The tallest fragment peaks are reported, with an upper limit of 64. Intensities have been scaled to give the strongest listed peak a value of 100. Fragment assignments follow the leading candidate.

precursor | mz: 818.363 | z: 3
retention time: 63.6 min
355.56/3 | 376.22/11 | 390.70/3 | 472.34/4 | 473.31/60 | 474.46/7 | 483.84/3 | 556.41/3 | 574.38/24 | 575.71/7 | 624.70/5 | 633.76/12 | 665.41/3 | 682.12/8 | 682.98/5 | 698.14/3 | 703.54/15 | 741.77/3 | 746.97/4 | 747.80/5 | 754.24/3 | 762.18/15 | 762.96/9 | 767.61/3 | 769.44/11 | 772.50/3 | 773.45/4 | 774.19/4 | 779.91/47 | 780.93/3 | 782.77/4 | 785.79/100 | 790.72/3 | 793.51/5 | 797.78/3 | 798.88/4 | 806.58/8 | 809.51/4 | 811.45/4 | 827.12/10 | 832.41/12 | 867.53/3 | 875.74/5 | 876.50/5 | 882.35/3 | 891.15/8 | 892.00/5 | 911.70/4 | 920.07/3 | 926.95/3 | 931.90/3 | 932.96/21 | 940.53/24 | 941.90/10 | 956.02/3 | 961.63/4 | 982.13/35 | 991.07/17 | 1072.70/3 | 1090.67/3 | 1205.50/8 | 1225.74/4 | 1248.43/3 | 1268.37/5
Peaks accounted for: y1 +K(+229.16) 376.22 | y2 +P 473.31 | y3 +T 574.38 | y4 +E 703.54 | y5 +E 832.41 | y8 +DEE 1205.50 | b4 665.41 | b5(2+) +D 390.70 | b9 1248.43 | b9(2+) 624.70 | b10(2+) +D 682.12 | b12(2+) +EE 811.45 | b14(2+) +EE 940.53 | b15(2+) +T 991.07 | y3-H2O 556.41 | b9-H3PO4(2+) 575.71 | b10-H3PO4(2+) 633.76 | b12-H3PO4(2+) 762.18 | b13-H3PO4(2+) 827.12 | b15-H3PO4(2+) 941.90 | b15-H2O(2+) 982.13 | prec-H3PO4(3+) 785.79 | y2 13C 474.46
Top hit: (+229.16)-LANHDEGS(+79.97)DDEEEETPK(+229.16)
Estimated confidence: 0.99
Close rivals: nothing close
Share of listed intensity explained: 63%
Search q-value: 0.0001

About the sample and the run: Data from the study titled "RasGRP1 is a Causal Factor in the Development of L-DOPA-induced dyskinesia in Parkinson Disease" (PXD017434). The specimen is from Mus musculus. Sample conditions: material: striatum; treatment: L-DOPA; extract: phosphopeptide enrichment (Fe-NTA). Proteins were subjected to digestion with trypsin. Mass spectrometer Orbitrap Fusion, fragmentation CID. Expect fragment mass errors of up to 0.5 m/z.